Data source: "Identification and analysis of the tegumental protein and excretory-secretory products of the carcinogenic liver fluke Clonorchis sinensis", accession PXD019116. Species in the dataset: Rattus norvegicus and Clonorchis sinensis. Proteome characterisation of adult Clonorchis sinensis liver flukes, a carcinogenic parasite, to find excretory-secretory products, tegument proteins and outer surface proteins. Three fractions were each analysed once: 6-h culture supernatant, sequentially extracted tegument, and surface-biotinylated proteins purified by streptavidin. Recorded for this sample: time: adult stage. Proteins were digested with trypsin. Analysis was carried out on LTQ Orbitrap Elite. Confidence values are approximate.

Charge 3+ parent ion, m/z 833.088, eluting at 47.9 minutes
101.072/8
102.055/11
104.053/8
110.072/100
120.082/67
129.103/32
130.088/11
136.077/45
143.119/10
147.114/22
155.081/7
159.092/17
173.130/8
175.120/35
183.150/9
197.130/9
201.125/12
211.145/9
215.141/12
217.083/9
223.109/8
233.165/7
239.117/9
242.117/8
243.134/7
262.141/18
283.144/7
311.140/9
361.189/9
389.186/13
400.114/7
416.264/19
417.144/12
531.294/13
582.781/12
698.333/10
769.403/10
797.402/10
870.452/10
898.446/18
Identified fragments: E immonium (102.055), H immonium (110.072), F immonium (120.082), y1-H2O (129.103), y1-NH3 (130.088), Y immonium (136.077), y1 (147.114), int(PG) (155.081), int(VT-CO) (173.130), int(VT) (201.125), int(TH) (239.117), int(PGS) (242.117), y2 (262.141), int(YF-CO) (283.144), int(YF) (311.140), int(PGSF) (389.186), b10++ (582.781), b6 (698.333), a7 (769.403), b7 (797.402), a8 (870.452), b8 (898.446)
Peptide call: RSYGSFVTHEPGSFIYFFLDK (90%)
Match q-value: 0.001; Species: Clonorchis sinensis; Peptide ends: one end was not made by the enzyme; Residues whose order the peaks leave open: R1-F6, H9-E10, P11-L19